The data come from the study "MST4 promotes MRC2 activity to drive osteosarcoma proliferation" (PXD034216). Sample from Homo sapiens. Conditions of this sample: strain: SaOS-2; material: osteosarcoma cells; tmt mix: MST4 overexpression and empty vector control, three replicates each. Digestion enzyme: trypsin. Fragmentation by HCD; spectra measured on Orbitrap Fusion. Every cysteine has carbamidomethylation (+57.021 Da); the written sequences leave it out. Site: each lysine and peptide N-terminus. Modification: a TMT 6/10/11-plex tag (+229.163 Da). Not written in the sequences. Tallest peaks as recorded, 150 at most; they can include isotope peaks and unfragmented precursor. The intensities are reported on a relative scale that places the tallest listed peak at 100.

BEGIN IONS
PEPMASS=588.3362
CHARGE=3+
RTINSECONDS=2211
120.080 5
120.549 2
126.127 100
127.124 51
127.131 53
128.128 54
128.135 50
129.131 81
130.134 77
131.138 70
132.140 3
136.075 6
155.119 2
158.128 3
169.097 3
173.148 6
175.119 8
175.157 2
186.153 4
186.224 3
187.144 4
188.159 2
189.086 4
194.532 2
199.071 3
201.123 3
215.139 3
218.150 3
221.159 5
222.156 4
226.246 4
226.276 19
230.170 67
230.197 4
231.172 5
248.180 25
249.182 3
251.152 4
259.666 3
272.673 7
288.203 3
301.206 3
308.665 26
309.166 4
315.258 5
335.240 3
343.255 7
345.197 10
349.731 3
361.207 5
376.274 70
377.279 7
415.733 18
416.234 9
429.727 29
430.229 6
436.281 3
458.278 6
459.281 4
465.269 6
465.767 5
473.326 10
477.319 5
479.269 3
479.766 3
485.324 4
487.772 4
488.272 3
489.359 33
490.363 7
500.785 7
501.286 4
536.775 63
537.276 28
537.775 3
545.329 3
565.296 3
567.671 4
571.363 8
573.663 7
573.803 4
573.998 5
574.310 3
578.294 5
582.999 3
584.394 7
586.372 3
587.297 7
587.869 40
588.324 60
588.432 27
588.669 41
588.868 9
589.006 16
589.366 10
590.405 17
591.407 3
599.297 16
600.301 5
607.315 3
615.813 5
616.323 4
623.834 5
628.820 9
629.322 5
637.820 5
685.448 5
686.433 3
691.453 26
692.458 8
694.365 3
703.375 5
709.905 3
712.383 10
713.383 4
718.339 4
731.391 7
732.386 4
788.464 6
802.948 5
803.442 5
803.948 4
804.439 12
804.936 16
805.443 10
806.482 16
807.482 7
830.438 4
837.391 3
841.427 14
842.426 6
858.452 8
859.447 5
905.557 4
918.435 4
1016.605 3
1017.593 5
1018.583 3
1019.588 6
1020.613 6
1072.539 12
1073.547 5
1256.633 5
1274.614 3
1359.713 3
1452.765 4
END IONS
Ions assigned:
ion	m/z
y1 +K	376.274
y2 +L	489.359
y3 +T	590.405
y4 +T	691.453
y5 +D	806.482
y6 +V	905.557
y10^2	709.905
b1 +D	345.197
b2^2 +R	251.152
b3 +D	616.323
b3^2	308.665
b5 +LE	858.452
b5^2	429.727
b7 +VD	1072.539
b7^2	536.775
b9^2 +TT	637.820
b10^2 +L	694.365
y5-H2O	788.464
b3-NH3	599.297
b4-NH3	712.383
b5-NH3	841.427
b8-H2O^2	578.294
b9-H2O	1256.633
b9-H2O^2	628.820
internal TL-CO	187.144
internal TL	215.139
cleaved tag	230.170
reporter	126.127
reporter	127.124
reporter	127.131
reporter	128.128
reporter	128.135
reporter	129.131
reporter	130.134
reporter	131.138
reporter 13C	132.140
cleaved tag 13C	231.172
b3^2 13C	309.166
y1 13C	377.279
b5^2 13C	430.229
y2 13C	490.363
b7^2 13C	537.276
b7^2 13C2	537.775
y3 13C	591.407
b3-NH3 13C	600.301
b9-H2O^2 13C	629.322
y4 13C	692.458
b4-NH3 13C	713.383
y5 13C	807.482
b5-NH3 13C	842.426
b7 13C	1073.547
Call: DRDLEVDTTLK - 99%
PTMs: only the fixed ones; Elemental formula: C70[13C]8H133N17[15N]2O26; From protein: Collagen alpha-1(I) chain (COL1A1, P02452); Observed mass: 1761.987 Da; Order not shown by the fragments: L4-E5